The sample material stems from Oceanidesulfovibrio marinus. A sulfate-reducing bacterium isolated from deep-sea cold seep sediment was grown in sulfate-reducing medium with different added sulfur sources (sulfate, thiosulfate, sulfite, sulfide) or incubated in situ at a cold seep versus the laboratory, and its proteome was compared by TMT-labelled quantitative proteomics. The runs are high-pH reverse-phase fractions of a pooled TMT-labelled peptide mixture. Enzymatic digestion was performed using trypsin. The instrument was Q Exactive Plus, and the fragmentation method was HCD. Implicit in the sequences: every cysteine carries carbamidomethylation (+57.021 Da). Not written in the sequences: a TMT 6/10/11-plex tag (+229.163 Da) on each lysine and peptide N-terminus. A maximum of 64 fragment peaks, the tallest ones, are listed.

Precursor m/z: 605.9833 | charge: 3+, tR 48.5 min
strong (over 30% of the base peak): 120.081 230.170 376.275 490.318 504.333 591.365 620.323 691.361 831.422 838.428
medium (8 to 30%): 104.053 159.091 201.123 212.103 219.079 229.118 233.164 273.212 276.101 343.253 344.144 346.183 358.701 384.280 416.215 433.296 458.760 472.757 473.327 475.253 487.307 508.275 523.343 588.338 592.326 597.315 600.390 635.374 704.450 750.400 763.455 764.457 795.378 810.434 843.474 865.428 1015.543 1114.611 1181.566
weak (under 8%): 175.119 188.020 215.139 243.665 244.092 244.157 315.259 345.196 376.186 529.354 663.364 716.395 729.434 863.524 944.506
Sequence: DQFAFLDDMQK
Confidence in the match: high, 99%
Close rivals: n/a
Mods: only the fixed ones; Chemical formula: C76[13C]8H128N16[15N]2O24S; Order taken from the database: Q2-F3
Explained peaks: imm. M = 104.053, imm. F = 120.081, int LD-CO = 201.123, int LD = 229.118, tag ion = 230.170, y2-NH3++ = 244.157, int LDD = 344.144, b1 = 345.196, int FLD = 376.186, y1 = 376.275, y2-NH3 = 487.307, y2 = 504.333, a3 = 592.326, b3 = 620.323, y3 = 635.374, a4 = 663.364, b4 = 691.361, y4 = 750.400, a5 = 810.434, b5 = 838.428, y5 = 865.428, b8 = 1181.566